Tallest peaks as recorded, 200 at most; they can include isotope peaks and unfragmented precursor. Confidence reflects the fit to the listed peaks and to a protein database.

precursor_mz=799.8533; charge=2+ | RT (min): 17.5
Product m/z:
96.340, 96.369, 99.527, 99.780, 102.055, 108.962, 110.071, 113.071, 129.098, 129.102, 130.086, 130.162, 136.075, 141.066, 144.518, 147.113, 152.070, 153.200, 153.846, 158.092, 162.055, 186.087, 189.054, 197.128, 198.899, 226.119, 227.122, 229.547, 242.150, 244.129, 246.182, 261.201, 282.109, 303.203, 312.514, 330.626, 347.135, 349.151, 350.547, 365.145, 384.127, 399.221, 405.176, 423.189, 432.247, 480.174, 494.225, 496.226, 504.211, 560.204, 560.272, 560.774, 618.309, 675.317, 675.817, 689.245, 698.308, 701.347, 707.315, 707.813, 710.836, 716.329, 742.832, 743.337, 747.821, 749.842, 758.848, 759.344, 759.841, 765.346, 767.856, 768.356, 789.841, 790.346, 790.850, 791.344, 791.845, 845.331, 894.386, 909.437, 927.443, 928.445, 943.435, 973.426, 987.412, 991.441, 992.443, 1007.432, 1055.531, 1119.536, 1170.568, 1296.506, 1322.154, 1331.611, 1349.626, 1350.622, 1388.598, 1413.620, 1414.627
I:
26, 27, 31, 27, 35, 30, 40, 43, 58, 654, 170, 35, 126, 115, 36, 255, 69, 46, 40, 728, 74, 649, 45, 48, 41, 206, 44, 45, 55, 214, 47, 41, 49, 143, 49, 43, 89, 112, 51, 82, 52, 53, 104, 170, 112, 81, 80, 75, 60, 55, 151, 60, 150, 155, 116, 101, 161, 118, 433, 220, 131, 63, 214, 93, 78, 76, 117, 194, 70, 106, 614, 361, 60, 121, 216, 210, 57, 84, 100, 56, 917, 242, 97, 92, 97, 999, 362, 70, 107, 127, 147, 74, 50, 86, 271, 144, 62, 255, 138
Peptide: no peptide assigned

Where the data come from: Species: Prevotella intermedia ATCC 25611 = DSM 20706. Digested with trypsin. The data come from Orbitrap Fusion Lumos.